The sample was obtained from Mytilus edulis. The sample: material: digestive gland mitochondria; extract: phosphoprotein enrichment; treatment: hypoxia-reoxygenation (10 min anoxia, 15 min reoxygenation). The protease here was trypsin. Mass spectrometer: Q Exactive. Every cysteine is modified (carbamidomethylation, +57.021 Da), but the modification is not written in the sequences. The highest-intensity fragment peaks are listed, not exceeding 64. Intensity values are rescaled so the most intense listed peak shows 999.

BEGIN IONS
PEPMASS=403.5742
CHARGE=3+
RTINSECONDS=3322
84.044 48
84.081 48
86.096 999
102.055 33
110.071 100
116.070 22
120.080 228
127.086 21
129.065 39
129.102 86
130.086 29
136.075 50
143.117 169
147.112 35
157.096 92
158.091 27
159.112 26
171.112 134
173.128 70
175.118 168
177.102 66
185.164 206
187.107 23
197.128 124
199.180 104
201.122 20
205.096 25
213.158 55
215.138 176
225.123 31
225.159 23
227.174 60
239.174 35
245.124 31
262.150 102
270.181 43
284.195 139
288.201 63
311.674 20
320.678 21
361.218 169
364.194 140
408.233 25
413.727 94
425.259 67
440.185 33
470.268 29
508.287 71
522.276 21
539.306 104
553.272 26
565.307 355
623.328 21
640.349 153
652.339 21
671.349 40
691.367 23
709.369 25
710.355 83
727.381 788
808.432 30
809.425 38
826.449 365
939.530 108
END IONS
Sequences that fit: {"VGLLVSTNHLR": "firm"}
PTMs: none
Theoretical neutral mass: 1207.7037 Da
Explained intensity: 70%
Backbone bonds with an ion: 9 of 10
From protein: TST (MEDL_46902, A0A8S3TKD5)
Residues: 6-16
Measured neutral mass: 1207.701 Da
Fragment annotation: 86.096 is immonium L/I, 727.381 is y6, 826.449 is y7, 185.164 is LV-CO internal, 143.117 is GL-CO internal, 175.118 is y1, 640.349 is y5, 364.194 is y6^2, 284.195 is GLL internal, 171.112 is GL internal, 939.530 is y8, 199.180 is LL-CO internal, 539.306 is y4, 110.071 is immonium H, 413.727 is y7^2, 157.096 is b2, 129.102 is a2, 710.355 is y6-NH3, 425.259 is y3, 288.201 is y2, 227.174 is LL internal, 213.158 is LV internal, 270.181 is b3, 809.425 is y7-NH3, 440.185 is STNH internal, 808.432 is y7-H2O, 470.268 is y8^2, 158.091 is y1-NH3, 159.112 is VS-CO internal, 709.369 is y6-H2O, 408.233 is y3-NH3, 187.107 is VS internal, 522.276 is y4-NH3, 320.678 is y5^2, 623.328 is y5-NH3, 311.674 is y5-H2O^2